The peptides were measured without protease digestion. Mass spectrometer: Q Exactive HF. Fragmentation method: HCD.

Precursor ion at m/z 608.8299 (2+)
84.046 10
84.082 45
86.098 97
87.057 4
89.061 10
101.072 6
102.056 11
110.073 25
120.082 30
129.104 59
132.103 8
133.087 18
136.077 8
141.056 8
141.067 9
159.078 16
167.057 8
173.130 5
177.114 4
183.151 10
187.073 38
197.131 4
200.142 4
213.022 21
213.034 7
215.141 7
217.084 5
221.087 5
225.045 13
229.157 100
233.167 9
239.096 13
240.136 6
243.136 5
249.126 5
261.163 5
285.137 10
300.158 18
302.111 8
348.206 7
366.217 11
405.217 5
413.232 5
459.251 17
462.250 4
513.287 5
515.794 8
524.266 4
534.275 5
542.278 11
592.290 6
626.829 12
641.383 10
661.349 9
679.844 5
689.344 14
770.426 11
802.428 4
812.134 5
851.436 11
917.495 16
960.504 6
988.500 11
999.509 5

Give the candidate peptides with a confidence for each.
GEIFEKFHPI, probability 0.99

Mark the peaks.
84.05 -> Imm-E-H2O, 84.08 -> Imm-K-NH3, 86.10 -> Imm-L/I, 102.06 -> Imm-E, 110.07 -> Imm-H, 120.08 -> Imm-F, 132.10 -> y1, 159.08 -> a2, 187.07 -> b2, 215.14 -> internal EI-CO, 229.16 -> y2, 233.17 -> internal IF-CO, 243.14 -> internal EI, 261.16 -> internal IF, 285.14 -> internal FH, 300.16 -> b3, 348.21 -> y3-H2O, 366.22 -> y3, 405.22 -> internal FEK, 413.23 -> internal KFH, 459.25 -> y7(2+), 513.29 -> y4, 515.79 -> y8(2+), 534.28 -> b9-H2O(2+), 542.28 -> internal EKFH, 641.38 -> y5, 770.43 -> y6, 851.44 -> b7, 917.50 -> y7, 960.50 -> a8, 988.50 -> b8

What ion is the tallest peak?
Ion y2 is the peak at m/z 229.157: the last 2 residues (PI), charge 1+.